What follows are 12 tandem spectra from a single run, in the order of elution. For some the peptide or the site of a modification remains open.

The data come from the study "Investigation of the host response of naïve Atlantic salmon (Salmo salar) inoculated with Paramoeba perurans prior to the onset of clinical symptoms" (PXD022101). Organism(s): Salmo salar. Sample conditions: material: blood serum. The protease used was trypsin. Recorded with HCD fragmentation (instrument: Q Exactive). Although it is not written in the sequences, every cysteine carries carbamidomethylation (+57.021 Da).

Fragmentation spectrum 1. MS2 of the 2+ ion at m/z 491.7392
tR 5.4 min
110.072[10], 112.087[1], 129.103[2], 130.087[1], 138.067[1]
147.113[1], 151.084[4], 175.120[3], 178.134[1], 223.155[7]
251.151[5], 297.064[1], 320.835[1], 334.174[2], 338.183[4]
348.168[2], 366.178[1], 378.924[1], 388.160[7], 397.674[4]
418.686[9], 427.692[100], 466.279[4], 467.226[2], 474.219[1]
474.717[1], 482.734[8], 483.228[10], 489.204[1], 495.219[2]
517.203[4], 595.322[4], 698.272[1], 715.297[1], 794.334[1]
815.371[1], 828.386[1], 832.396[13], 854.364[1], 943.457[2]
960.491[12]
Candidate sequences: {"HIDEYRK and a sodium ion in place of a proton (+21.982 Da), position not fixed by the fragments": 0.90}
Identified fragments: [(110.072, "Imm-H"), (112.087, "Imm-R-NH3"), (129.103, "y1-H2O"), (130.087, "y1-NH3"), (147.113, "y1"), (223.155, "a2"), (251.151, "b2"), (388.160, "b3"), (418.686, "b6^2+"), (466.279, "y3"), (482.734, "precursor-H2O^2+"), (483.228, "precursor-NH3^2+"), (517.203, "b4"), (595.322, "y4"), (715.297, "y5-NH3"), (828.386, "y6-NH3")]

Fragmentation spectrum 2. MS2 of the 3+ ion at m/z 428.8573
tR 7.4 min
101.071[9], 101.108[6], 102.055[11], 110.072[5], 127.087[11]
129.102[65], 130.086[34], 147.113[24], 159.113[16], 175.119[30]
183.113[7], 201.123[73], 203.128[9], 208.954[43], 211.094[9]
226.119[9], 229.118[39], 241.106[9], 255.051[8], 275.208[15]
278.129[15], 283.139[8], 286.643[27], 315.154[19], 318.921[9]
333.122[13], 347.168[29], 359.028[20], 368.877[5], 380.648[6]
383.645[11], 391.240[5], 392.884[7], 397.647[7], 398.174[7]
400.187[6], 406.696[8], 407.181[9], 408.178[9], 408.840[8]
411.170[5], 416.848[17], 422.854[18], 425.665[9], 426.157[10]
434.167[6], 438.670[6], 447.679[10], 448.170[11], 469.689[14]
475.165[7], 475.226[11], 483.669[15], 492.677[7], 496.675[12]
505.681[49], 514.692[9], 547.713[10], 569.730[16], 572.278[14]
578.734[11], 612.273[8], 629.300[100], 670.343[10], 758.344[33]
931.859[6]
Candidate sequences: {"ATVHMSETDKK with a calcium ion in place of two protons (+37.947 Da); the site is not settled": 0.90}
Protein match: Kininogen (LOC106584303, A0A1S3PBB7) | Organism: Salmo salar
Identified fragments: [(101.108, "Imm-K"), (110.072, "Imm-H"), (129.102, "y1-H2O"), (130.086, "y1-NH3"), (147.113, "y1"), (275.208, "y2"), (397.647, "b7^2+"), (422.854, "precursor-H2O^3+"), (438.670, "y7^2+"), (448.170, "b8^2+"), (496.675, "b9-H2O^2+"), (505.681, "b9^2+"), (569.730, "b10^2+")]

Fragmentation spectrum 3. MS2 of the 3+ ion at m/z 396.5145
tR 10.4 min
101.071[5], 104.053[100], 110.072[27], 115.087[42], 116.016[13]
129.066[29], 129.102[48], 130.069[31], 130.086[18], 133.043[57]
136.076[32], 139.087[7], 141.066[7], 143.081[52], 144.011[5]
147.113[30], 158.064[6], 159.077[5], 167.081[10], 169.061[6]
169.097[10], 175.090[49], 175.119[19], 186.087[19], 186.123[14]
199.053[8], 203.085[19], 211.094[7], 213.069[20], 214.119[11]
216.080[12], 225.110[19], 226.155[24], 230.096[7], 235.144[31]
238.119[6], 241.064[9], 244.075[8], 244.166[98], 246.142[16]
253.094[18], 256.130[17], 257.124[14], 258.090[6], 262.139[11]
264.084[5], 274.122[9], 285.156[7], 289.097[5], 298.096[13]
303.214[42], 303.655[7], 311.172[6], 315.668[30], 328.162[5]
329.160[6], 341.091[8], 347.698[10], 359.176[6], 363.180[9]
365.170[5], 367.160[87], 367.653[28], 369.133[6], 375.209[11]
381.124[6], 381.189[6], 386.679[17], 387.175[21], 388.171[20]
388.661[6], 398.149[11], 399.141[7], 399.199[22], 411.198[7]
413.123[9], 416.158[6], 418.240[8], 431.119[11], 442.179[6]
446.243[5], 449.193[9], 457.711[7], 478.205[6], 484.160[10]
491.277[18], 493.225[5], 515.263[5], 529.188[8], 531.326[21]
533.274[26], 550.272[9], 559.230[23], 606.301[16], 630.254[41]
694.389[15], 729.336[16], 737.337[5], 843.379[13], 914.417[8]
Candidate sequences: {"MAAANVACHDK": 0.98}
PTMs: only the fixed ones | Formula: C47H78N16O16S2 | Monoisotopic mass: 1186.5223 Da | Precursor mass error: -0.5 ppm | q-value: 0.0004 | Protein match: LOW QUALITY PROTEIN: complement factor I (cfi, A0ABM3EF61) | Organism: Salmo salar
Identified fragments: [(104.053, "Imm-M"), (110.072, "Imm-H"), (129.102, "y1-H2O"), (130.086, "y1-NH3"), (133.043, "Imm-C(cam)"), (147.113, "y1"), (175.090, "a2"), (203.085, "b2"), (214.119, "int(AAA)"), (257.124, "int(AAN)"), (262.139, "y2"), (274.122, "b3"), (285.156, "int(ANV)"), (328.162, "int(AAAN)"), (365.170, "y6^2+"), (369.133, "int(ACH)"), (381.189, "y3-H2O"), (399.199, "y3"), (413.123, "int(CHD)"), (442.179, "b5-NH3"), (457.711, "y8^2+"), (484.160, "int(ACHD)"), (493.225, "y9^2+"), (559.230, "y4"), (729.336, "y6"), (843.379, "y7"), (914.417, "y8")]

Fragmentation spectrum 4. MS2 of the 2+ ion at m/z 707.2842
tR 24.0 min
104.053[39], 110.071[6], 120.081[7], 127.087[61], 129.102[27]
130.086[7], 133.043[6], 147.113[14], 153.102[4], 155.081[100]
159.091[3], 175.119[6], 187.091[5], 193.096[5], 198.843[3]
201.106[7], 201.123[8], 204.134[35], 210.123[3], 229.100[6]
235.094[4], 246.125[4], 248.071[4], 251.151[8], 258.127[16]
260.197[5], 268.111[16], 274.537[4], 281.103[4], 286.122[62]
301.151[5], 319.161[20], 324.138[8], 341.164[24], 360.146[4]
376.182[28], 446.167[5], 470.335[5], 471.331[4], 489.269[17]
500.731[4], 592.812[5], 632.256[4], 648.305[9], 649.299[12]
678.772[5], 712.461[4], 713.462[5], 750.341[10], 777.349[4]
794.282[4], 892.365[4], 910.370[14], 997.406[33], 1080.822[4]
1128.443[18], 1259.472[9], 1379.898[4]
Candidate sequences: {"GPMMSCTCLGN[Deamidated]GK": 0.99}
PTMs: deamidation on N11 | Formula: C54H92N16O20S4 | Monoisotopic mass: 1412.5557 Da | Precursor mass error: -1.3 ppm | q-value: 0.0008
Identified fragments: [(104.053, "Imm-M"), (127.087, "a2"), (129.102, "y1-H2O"), (130.086, "y1-NH3"), (133.043, "Imm-C(cam)"), (147.113, "y1"), (155.081, "b2"), (201.106, "int(PM-CO)"), (204.134, "y2"), (229.100, "int(PM)"), (248.071, "int(SC)"), (258.127, "a3"), (268.111, "b3-H2O"), (286.122, "b3"), (301.151, "y3-H2O"), (319.161, "y3"), (376.182, "y4"), (446.167, "int(CLGN[Deamidated])"), (489.269, "y5"), (649.299, "y6"), (678.772, "y12^2+"), (750.341, "y7"), (892.365, "y8-H2O"), (910.370, "y8"), (997.406, "y9"), (1128.443, "y10"), (1259.472, "y11")]

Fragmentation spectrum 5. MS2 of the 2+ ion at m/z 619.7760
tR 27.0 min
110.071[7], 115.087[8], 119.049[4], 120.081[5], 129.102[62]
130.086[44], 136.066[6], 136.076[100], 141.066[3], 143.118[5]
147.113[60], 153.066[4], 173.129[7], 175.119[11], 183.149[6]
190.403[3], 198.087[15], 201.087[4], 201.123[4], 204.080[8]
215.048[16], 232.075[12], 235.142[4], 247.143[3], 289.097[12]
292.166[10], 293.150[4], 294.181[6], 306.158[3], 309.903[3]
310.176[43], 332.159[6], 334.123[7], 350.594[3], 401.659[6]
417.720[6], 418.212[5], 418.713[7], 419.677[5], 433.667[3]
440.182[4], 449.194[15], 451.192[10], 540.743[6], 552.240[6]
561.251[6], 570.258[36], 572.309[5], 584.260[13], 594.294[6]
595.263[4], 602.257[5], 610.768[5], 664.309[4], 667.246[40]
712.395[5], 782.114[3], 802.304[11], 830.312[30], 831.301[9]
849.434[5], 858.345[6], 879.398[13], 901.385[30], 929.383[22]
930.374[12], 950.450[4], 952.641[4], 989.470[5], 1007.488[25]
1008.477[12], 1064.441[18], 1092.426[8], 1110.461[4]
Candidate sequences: {"ACGAGLDYVYK with a sodium ion in place of a proton (+21.982 Da) (unlocalised)": 0.90}
Identified fragments: [(129.102, "y1-H2O"), (130.086, "y1-NH3"), (136.076, "Imm-Y"), (147.113, "y1"), (204.080, "a2"), (232.075, "b2"), (289.097, "b3"), (292.166, "y2-H2O"), (293.150, "y2-NH3"), (310.176, "y2"), (572.309, "y4"), (584.260, "y10^2+"), (610.768, "precursor-H2O^2+"), (667.246, "b7"), (830.312, "b8"), (901.385, "a9"), (929.383, "b9"), (950.450, "y8"), (989.470, "y9-H2O"), (1007.488, "y9")]

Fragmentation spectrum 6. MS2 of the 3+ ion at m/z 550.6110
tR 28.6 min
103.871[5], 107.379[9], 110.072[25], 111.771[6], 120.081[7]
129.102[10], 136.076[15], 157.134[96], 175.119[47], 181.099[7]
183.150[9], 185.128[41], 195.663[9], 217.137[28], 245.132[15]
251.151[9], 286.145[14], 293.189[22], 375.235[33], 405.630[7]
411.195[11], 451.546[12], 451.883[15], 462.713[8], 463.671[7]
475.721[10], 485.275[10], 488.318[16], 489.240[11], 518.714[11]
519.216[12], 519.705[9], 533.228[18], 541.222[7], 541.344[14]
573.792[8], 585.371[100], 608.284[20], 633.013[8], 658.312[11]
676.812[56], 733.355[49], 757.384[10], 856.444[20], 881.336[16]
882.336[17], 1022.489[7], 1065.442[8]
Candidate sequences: {"AILHNYSEDPITVR and a sodium ion in place of a proton (+21.982 Da), position not fixed by the fragments": 0.90}
Identified fragments: [(110.072, "Imm-H"), (136.076, "Imm-Y"), (157.134, "a2"), (175.119, "y1"), (185.128, "b2"), (251.151, "int(LH)"), (293.189, "y5^2+"), (375.235, "y3"), (451.546, "y11^3+"), (451.883, "y11^3+ M+1"), (475.721, "b8^2+"), (488.318, "y4"), (489.240, "y12^3+"), (533.228, "b9^2+"), (585.371, "y5"), (608.284, "y10^2+"), (676.812, "y11^2+"), (733.355, "y12^2+")]

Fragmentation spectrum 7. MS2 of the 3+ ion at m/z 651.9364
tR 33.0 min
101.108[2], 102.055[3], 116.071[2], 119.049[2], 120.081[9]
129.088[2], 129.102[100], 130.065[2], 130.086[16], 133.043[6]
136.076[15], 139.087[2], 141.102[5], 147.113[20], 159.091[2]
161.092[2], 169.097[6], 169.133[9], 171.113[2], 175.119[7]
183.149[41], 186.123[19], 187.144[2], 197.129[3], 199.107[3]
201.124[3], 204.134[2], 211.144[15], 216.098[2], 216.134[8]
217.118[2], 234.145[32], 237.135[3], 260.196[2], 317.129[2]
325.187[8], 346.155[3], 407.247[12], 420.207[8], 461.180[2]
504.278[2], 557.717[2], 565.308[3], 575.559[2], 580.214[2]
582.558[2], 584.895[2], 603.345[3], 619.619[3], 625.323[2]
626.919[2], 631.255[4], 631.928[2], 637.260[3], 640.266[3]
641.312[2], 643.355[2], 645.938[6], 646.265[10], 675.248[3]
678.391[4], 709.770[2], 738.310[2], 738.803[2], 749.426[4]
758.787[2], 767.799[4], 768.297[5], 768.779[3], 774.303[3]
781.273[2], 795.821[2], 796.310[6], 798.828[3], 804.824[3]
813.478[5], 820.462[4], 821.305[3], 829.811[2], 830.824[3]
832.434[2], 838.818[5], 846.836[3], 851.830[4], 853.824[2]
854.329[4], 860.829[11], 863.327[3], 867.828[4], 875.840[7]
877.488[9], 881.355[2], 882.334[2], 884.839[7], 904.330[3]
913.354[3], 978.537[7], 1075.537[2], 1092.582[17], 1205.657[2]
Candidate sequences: {"GKCDTWTINSFADGESK and a calcium ion in place of two protons (+37.947 Da), position not fixed by the fragments": 0.40, "none of these": 0.60}
Identified fragments: [(101.108, "Imm-K"), (102.055, "Imm-E"), (120.081, "Imm-F"), (129.102, "y1-H2O"), (130.086, "y1-NH3"), (133.043, "Imm-C(cam)"), (147.113, "y1"), (159.091, "Imm-W"), (169.097, "b2-NH3"), (186.123, "b2"), (216.134, "y2-H2O"), (217.118, "y2-NH3"), (234.145, "y2"), (346.155, "b3"), (420.207, "y4"), (461.180, "b4"), (645.938, "precursor-H2O^3+"), (646.265, "precursor-NH3^3+"), (738.310, "y13-H2O^2+"), (738.803, "y13-NH3^2+"), (758.787, "b13-H2O^2+"), (767.799, "b13^2+"), (768.297, "b13^2+ M+1"), (795.821, "y14-H2O^2+"), (796.310, "b14^2+"), (804.824, "y14^2+"), (851.830, "b15-H2O^2+"), (860.829, "b15^2+"), (875.840, "y15-H2O^2+"), (884.839, "y15^2+")]

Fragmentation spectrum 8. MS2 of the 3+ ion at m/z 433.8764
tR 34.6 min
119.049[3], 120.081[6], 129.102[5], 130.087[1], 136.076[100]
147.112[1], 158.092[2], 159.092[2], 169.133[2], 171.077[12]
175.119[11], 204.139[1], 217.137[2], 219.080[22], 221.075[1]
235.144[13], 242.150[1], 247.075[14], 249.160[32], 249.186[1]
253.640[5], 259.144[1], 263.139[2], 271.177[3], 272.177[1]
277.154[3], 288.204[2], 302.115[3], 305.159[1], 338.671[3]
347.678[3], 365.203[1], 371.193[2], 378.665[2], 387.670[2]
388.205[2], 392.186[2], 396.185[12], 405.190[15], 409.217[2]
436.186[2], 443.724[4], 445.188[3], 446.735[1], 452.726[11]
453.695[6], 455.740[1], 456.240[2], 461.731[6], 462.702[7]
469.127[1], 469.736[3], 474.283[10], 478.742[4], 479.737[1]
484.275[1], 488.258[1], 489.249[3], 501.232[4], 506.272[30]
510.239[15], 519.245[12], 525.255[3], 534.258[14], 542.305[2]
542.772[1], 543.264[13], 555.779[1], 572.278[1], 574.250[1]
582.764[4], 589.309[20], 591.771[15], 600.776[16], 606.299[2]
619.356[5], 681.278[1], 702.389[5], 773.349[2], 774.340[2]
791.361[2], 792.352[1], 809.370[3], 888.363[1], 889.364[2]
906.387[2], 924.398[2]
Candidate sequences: {"VYLDKVLPAED, carrying a calcium ion in place of two protons (+37.947 Da) at an undetermined site": 0.90}
Protein match: Apolipoprotein A-II (apoa2, A0A1S3N7Q2) | Organism: Salmo salar
Identified fragments: [(136.076, "Imm-Y"), (235.144, "a2"), (249.160, "int(YL-CO)"), (263.139, "b2"), (277.154, "int(YL)"), (396.185, "y7-H2O^2+"), (405.190, "y7^2+"), (453.695, "y8-H2O^2+"), (462.702, "y8^2+"), (469.127, "y4"), (510.239, "y9-H2O^2+"), (519.245, "y9^2+"), (591.771, "y10-H2O^2+"), (600.776, "y10^2+"), (681.278, "y6"), (791.361, "y7-H2O"), (792.352, "y7-NH3"), (809.370, "y7"), (906.387, "y8-H2O"), (924.398, "y8")]

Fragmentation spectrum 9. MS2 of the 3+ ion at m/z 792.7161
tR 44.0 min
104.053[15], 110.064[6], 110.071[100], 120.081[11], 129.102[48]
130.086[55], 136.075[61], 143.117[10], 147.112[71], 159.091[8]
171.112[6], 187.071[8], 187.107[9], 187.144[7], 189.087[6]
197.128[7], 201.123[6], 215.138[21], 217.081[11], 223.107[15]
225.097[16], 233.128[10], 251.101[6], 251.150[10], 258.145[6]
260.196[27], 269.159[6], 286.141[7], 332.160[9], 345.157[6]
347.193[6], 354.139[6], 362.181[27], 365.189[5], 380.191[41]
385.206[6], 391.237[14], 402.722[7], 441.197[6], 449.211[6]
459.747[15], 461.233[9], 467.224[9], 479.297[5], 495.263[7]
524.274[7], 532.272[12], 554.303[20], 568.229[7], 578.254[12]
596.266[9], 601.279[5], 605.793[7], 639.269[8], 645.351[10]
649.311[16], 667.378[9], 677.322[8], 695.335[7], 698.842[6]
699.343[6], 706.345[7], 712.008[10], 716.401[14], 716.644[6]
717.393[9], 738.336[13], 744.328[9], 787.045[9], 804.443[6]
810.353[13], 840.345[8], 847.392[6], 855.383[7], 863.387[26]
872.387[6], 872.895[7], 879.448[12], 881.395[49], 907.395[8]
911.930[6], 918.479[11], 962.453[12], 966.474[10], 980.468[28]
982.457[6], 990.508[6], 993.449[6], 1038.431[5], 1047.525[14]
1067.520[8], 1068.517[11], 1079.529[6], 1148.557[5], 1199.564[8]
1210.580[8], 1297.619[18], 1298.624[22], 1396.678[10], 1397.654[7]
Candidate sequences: {"ELHSEVDAVVSYENHLYMIK": 0.75, "none of these": 0.25}
Identified fragments: [(104.053, "Imm-M"), (110.071, "Imm-H"), (129.102, "y1-H2O"), (130.086, "y1-NH3"), (136.075, "Imm-Y"), (143.117, "int(AV-CO)"), (147.112, "y1"), (171.112, "int(AV)"), (187.071, "int(DA)"), (187.107, "int(VS)"), (189.087, "int(SE-CO)"), (215.138, "a2"), (217.081, "int(SE)"), (223.107, "int(SY-CO)"), (225.097, "int(HS)"), (251.101, "int(SY)"), (251.150, "int(LH)"), (260.196, "y2"), (286.141, "int(VDA)"), (354.139, "int(HSE)"), (362.181, "b3-H2O"), (365.189, "int(NHL)"), (380.191, "b3"), (385.206, "int(VDAV)"), (391.237, "y3"), (402.722, "y6^2+"), (441.197, "b8^2+"), (449.211, "b4-H2O"), (459.747, "y7^2+"), (467.224, "b4"), (524.274, "y8^2+"), (554.303, "y4"), (578.254, "b5-H2O"), (596.266, "b5"), (605.793, "y9^2+"), (649.311, "y10^2+"), (667.378, "y5"), (677.322, "b6-H2O"), (695.335, "b6"), (698.842, "y11^2+"), (699.343, "y11^2+ M+1"), (712.008, "y18^3+"), (787.045, "precursor-NH3^3+"), (804.443, "y6"), (810.353, "b7"), (855.383, "b15^2+"), (863.387, "b8-H2O"), (881.395, "b8"), (911.930, "b16^2+"), (918.479, "y7"), (962.453, "b9-H2O"), (980.468, "b9"), (993.449, "b17^2+"), (1047.525, "y8"), (1067.520, "y18^2+"), (1079.529, "b10"), (1148.557, "b11-H2O"), (1210.580, "y9"), (1297.619, "y10"), (1298.624, "y10 M+1"), (1396.678, "y11")]

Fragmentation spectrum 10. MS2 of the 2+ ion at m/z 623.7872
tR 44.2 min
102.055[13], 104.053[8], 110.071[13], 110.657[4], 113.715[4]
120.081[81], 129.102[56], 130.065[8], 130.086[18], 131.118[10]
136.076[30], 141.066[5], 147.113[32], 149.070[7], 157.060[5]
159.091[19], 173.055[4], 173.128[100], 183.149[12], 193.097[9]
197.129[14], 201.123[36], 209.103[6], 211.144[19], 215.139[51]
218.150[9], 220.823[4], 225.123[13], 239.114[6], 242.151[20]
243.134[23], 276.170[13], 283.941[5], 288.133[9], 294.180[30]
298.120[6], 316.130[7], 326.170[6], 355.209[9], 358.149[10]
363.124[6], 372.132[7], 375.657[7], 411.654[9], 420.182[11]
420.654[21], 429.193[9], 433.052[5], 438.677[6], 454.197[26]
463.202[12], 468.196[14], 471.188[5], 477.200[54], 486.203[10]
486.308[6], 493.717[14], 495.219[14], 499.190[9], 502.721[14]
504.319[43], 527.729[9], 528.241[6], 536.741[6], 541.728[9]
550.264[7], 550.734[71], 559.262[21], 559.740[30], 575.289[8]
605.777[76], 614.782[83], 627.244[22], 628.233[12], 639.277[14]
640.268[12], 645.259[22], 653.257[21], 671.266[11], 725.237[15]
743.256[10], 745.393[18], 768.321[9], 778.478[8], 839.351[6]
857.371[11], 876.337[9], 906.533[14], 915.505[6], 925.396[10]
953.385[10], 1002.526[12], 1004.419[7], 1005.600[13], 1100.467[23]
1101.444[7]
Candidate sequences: {"ELFAEDPLFK with a calcium ion in place of two protons (+37.947 Da); the site is not settled": 0.90}
Protein match: Fetuin B (fetub, A0A1S3KK24) | Organism: Salmo salar
Identified fragments: [(102.055, "a1"), (120.081, "Imm-F"), (129.102, "y1-H2O"), (130.086, "y1-NH3"), (147.113, "y1"), (215.139, "a2"), (225.123, "b2-H2O"), (243.134, "b2"), (276.170, "y2-H2O"), (294.180, "y2"), (326.170, "int(DPL)"), (420.182, "y7-H2O^2+"), (429.193, "y7^2+"), (486.308, "y4-H2O"), (493.717, "y8-H2O^2+"), (499.190, "int(LFAE[Cation:Ca])"), (502.721, "y8^2+"), (504.319, "y4"), (550.264, "y9-H2O^2+"), (559.262, "y9^2+"), (614.782, "precursor-H2O^2+"), (628.233, "b5"), (725.237, "b6-H2O"), (743.256, "b6"), (768.321, "y6-H2O"), (839.351, "y7-H2O"), (857.371, "y7"), (925.396, "a8"), (953.385, "b8"), (1100.467, "b9")]

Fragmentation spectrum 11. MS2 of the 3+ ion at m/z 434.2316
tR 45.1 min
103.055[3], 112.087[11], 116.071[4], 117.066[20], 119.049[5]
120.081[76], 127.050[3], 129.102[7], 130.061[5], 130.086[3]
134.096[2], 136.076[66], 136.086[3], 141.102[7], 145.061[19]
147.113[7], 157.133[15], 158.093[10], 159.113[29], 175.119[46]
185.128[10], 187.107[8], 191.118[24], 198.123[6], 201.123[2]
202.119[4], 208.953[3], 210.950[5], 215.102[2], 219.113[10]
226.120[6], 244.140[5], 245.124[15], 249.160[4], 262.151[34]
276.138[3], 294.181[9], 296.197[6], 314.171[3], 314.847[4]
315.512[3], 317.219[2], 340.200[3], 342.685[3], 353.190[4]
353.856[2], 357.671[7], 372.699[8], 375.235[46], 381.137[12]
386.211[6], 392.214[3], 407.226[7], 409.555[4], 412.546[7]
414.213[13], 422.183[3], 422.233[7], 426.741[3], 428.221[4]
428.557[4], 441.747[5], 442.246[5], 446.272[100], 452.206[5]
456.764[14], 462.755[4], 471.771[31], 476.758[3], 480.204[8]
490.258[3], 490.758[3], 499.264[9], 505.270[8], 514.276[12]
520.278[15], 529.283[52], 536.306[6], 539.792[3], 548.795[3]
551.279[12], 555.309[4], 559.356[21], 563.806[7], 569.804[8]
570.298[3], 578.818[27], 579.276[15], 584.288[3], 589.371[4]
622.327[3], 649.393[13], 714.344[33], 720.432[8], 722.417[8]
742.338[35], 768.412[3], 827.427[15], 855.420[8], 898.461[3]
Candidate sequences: {"GSVDVVYLALSR + a sodium ion in place of a proton (+21.982 Da) (site open)": 0.90}
Identified fragments: [(112.087, "Imm-R-NH3"), (117.066, "a2"), (127.050, "b2-H2O"), (136.076, "Imm-Y"), (145.061, "b2"), (157.133, "int(LA-CO)"), (158.093, "y1-NH3"), (159.113, "int(SV-CO)"), (175.119, "y1"), (185.128, "int(LA)"), (187.107, "int(SV)"), (201.123, "int(LS)"), (226.120, "b3-H2O"), (244.140, "y2-H2O"), (245.124, "y2-NH3"), (262.151, "y2"), (375.235, "y3"), (381.137, "b4"), (428.557, "precursor-NH3^3+"), (446.272, "y4"), (480.204, "b5"), (520.278, "y9-H2O^2+"), (529.283, "y9^2+"), (551.279, "a6"), (559.356, "y5"), (578.818, "y10^2+"), (579.276, "b6"), (714.344, "a7"), (722.417, "y6"), (742.338, "b7"), (827.427, "a8"), (855.420, "b8")]

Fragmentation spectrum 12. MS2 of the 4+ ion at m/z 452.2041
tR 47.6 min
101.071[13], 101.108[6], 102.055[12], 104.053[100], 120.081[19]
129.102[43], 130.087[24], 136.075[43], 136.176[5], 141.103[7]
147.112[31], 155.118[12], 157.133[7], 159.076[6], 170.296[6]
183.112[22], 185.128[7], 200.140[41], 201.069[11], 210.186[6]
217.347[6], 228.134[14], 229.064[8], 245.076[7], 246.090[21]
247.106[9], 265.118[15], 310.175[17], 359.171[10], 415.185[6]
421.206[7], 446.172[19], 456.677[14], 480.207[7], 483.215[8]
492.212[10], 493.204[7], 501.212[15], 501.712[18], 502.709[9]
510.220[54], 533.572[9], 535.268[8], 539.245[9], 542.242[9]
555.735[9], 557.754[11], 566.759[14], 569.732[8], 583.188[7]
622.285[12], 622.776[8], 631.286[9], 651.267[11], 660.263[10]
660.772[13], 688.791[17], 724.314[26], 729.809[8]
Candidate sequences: {"MNLADEISVVQEEYK with a calcium ion in place of two protons (+37.947 Da) (unlocalised)": 0.90}
Protein match: Alpha-2-macroglobulin (LOC106580921, A0A1S3NRT6) | Organism: Salmo salar
Identified fragments: [(101.071, "Imm-Q"), (101.108, "Imm-K"), (102.055, "Imm-E"), (104.053, "Imm-M"), (129.102, "y1-H2O"), (130.087, "y1-NH3"), (136.075, "Imm-Y"), (147.112, "y1"), (157.133, "int(LA-CO)"), (185.128, "int(LA)"), (200.140, "int(NL-CO)"), (228.134, "int(NL)"), (229.064, "b2-NH3"), (245.076, "int(DE)"), (246.090, "b2"), (310.175, "y2"), (359.171, "b3"), (421.206, "y3-H2O"), (501.212, "y8-H2O^2+"), (501.712, "y8-NH3^2+"), (510.220, "y8^2+"), (557.754, "y9-H2O^2+"), (566.759, "y9^2+"), (622.285, "y10-H2O^2+"), (622.776, "y10-NH3^2+"), (631.286, "y10^2+"), (688.791, "y11^2+"), (724.314, "y12^2+")]